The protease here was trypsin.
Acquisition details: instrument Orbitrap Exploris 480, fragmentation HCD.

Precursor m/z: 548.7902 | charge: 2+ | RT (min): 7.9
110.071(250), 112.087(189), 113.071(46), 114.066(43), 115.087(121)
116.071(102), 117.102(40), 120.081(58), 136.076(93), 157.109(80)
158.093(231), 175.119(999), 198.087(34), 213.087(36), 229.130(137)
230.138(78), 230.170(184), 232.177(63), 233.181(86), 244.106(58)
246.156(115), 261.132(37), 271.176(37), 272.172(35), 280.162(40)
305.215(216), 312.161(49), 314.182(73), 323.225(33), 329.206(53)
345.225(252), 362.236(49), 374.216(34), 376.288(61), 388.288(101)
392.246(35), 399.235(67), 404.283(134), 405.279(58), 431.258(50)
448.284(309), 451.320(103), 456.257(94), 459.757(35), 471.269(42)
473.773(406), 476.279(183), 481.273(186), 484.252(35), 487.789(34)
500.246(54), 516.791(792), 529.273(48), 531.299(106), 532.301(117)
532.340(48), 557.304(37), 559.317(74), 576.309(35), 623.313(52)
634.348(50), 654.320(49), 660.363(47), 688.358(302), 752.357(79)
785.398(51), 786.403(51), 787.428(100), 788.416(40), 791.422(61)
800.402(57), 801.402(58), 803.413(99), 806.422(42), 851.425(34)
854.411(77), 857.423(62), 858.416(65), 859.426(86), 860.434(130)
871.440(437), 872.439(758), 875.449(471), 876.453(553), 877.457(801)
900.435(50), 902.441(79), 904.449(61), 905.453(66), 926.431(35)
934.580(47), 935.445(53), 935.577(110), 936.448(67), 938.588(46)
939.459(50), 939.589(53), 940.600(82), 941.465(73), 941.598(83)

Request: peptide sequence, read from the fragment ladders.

Charge 2+ and m/z 548.7902 put the neutral mass of the precursor at 1095.566 Da.

Beginning at water plus a proton (19.018), read the y ions from the C-terminus:
y1 175.119: +156.101 = R
y2 246.156: +71.037 = A
y3 345.225: +99.069 = V
Between the last y ion and the whole peptide (MH+): 751.35 = a gap that this step does not resolve

Take a proton (1.007) as the start and read the b series from the N-terminus:
b1 362.236: +361.229 = G with the terminal +304.21
b2 476.279: +114.043 = N
b3 623.313: +147.034 = M(+15.99)
b4 752.357: +129.044 = E
b5 851.425: +99.068 = V
Step from the final b ion to the whole peptide (MH+ - H2O): 227.14 = possibly A + R, or L/I + N, or Q + V (order not shown)

[TMTpro]-GNM[Oxidation]EVAR matches; calculated mass 1095.567 Da.

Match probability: 0.99
Annotated peaks: 112.087 imm. R-NH3, 157.109 y1-H2O, 158.093 y1-NH3, 175.119 y1, 229.130 y2-NH3, 246.156 y2, 305.215 intact tag, 345.225 y3, 362.236 b1, 448.284 a2, 456.257 y4-H2O, 476.279 b2, 516.791 p-CH4SO++, 557.304 y5-CH4SO, 559.317 b3-CH4SO, 623.313 b3, 688.358 b4-CH4SO, 752.357 b4, 787.428 b5-CH4SO, 851.425 b5, 904.449 b6-H2O, 905.453 b6-H2O 13C